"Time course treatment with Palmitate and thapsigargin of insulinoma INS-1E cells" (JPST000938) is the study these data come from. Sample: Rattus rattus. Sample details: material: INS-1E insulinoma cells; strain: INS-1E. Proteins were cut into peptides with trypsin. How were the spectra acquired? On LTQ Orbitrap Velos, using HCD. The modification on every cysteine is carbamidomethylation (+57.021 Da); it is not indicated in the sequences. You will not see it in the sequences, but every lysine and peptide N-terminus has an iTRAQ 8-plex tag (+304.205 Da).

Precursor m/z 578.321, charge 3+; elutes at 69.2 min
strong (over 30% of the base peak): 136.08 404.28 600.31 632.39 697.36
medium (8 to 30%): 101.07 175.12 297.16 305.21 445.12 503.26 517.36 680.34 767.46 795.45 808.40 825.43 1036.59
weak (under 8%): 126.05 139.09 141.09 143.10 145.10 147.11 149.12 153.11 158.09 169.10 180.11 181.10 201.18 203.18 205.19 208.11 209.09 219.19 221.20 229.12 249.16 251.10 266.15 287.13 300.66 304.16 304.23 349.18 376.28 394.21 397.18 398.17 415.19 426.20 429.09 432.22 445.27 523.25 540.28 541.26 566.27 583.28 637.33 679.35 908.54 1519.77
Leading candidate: VLDYIQPPAQER (confident, 99%)
Modifications: only the fixed ones | Calculated monoisotopic mass: 1731.9462 Da | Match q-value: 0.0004
Fragment assignments: [(175.12, "y1"), (304.16, "y2"), (432.22, "y3"), (503.26, "y4"), (600.31, "y5"), (300.66, "y5(2+)"), (697.36, "y6"), (349.18, "y6(2+)"), (825.43, "y7"), (404.28, "b1"), (517.36, "b2"), (632.39, "b3"), (795.45, "b4"), (908.54, "b5"), (1036.59, "b6"), (158.09, "y1-17"), (287.13, "y2-17"), (415.19, "y3-17"), (583.28, "y5-17"), (679.35, "y6-18"), (680.34, "y6-17"), (808.40, "y7-17"), (376.28, "a1"), (767.46, "a4"), (169.10, "PA internal"), (229.12, "LD internal"), (266.15, "PPA internal"), (297.16, "PAQ internal"), (394.21, "QPPA internal"), (426.20, "PAQE internal"), (523.25, "PPAQE internal"), (101.07, "imm Q"), (136.08, "imm Y"), (305.21, "cleaved tag")]